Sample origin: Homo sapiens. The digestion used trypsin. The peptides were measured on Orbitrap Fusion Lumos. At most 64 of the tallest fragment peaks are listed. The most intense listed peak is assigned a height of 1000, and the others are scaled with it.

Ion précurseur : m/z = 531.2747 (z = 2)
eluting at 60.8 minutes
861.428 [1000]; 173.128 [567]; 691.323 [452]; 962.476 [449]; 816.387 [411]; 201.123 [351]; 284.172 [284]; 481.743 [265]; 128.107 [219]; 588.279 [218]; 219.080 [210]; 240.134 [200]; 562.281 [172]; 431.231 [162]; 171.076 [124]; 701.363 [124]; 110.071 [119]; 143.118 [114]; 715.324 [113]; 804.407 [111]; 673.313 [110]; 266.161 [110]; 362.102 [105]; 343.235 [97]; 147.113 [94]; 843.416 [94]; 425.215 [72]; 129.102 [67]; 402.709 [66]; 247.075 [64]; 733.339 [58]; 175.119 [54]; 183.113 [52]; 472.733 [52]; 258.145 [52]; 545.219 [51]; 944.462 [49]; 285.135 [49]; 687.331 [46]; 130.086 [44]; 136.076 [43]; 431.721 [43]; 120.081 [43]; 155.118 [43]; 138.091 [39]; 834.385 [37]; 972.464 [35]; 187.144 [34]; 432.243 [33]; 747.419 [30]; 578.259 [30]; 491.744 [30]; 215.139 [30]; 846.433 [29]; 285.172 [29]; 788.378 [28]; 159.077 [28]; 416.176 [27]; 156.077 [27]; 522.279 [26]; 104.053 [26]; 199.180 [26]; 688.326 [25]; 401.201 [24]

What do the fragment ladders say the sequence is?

The precursor m/z of 531.2747 at charge 2+ translates to a neutral mass of 1060.535 Da.

y ions, from the C-terminus, starting at water plus a proton (19.018):
y1 147.113: +128.095 = K
y2 284.172: +137.059 = H
y4 562.281: +278.109 = a gap (could be D + Y, or F + M, in either order)
y5 691.323: +129.042 = E
y6 804.407: +113.084 = L/I
y7 861.428: +57.021 = G
y8 962.476: +101.048 = T
From the last y ion to the intact peptide (MH+): 99.07 = V

Beginning at a proton (1.007), read the b ions from the N-terminus:
b2 201.123: +200.116 = a gap (could be L/I + S, or T + V, in either order)
b3 258.145: +57.022 = G

Putting the steps together: VTGLE<278.109>HK. This is not a full sequence. Each L may be isoleucine.

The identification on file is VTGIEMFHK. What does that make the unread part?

278.109 = MF (calculated 278.109)
Total: 1060.538 Da calculated, 1060.535 Da from the precursor.

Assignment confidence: 0.99
Peak assignments: 104.053 imm. M; 110.071 imm. H; 120.081 imm. F; 129.102 y1-18; 130.086 y1-17; 147.113 y1; 159.077 int(TG); 173.128 a2; 183.113 b2-18; 201.123 b2; 240.134 b3-18; 258.145 b3; 266.161 y2-18; 284.172 y2; 285.135 int(FH); 401.201 int(TGIE); 402.709 y6(2+); 416.176 int(MFH); 472.733 y8-18(2+); 481.743 y8(2+); 545.219 int(EMFH); 562.281 y4; 673.313 y5-18; 691.323 y5; 804.407 y6; 843.416 y7-18; 861.428 y7; 944.462 y8-18; 962.476 y8